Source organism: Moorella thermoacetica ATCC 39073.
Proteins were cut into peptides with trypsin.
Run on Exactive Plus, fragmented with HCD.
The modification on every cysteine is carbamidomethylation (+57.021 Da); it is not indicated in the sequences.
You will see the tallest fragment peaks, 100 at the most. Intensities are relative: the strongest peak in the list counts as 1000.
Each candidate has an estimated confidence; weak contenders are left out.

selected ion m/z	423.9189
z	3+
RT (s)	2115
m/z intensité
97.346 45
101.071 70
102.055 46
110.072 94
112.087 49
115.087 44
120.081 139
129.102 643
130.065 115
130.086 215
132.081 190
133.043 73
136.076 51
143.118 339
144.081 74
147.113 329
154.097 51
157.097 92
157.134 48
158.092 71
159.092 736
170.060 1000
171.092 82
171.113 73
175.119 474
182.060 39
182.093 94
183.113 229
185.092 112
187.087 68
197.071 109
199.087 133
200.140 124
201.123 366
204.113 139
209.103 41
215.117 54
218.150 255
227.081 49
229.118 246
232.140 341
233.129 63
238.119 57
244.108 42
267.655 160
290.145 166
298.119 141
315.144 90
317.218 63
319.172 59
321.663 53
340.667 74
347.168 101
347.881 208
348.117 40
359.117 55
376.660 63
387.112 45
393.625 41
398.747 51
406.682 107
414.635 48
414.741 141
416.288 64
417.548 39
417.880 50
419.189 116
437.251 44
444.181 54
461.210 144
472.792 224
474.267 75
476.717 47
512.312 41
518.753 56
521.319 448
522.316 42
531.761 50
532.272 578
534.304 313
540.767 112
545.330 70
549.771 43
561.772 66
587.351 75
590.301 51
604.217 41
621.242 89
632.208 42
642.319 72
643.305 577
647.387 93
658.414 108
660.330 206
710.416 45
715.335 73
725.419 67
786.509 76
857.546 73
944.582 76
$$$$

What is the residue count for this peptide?
The peptide has 12 residues.

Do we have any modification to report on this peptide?
No, none.

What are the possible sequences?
{"IDPSAKLEVVAK": "high"}

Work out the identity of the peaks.
102.055 (immonium E) | 129.102 (y1-18) | 130.086 (y1-17) | 147.113 (y1) | 200.140 (y2-18) | 201.123 (a2) | 218.150 (y2) | 229.118 (b2) | 317.218 (y3) | 347.881 (y10(3+)) | 416.288 (y4) | 472.792 (y9(2+)) | 512.312 (y10-18(2+)) | 521.319 (y10(2+)) | 545.330 (y5) | 658.414 (y6) | 725.419 (b7) | 786.509 (y7) | 857.546 (y8) | 944.582 (y9)